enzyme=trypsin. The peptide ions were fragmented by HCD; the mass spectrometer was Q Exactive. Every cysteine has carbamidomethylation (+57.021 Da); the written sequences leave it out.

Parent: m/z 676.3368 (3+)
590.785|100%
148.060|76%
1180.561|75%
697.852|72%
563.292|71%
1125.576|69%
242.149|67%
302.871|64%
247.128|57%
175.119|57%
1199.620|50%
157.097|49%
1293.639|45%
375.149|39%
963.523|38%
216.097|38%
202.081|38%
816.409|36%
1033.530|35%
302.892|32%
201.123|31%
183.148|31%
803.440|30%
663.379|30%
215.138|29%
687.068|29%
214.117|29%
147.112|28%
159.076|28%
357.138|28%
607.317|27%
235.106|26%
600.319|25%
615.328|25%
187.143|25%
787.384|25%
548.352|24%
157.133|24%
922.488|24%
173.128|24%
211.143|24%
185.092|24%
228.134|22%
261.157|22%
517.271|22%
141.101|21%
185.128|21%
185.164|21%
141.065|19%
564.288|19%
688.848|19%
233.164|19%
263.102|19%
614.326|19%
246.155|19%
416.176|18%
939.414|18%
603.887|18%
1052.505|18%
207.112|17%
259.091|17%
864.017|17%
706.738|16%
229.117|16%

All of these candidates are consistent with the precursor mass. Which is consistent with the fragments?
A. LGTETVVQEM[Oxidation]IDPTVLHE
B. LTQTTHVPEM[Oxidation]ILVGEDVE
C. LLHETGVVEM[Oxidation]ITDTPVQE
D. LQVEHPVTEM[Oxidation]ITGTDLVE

D, which is LQVEHPVTEM[Oxidation]ITGTDLVE.

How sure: 99%
Interpreted peaks: {"148.06": "y1", "247.13": "y2", "242.15": "b2", "607.32": "b5", "803.44": "b7", "1033.53": "b9", "517.27": "b9 2+", "1180.56": "b10", "590.79": "b10 2+", "1293.64": "b11", "697.85": "b12 2+", "229.12": "y2-H2O", "688.85": "b12-H2O 2+", "375.15": "TGTD internal"}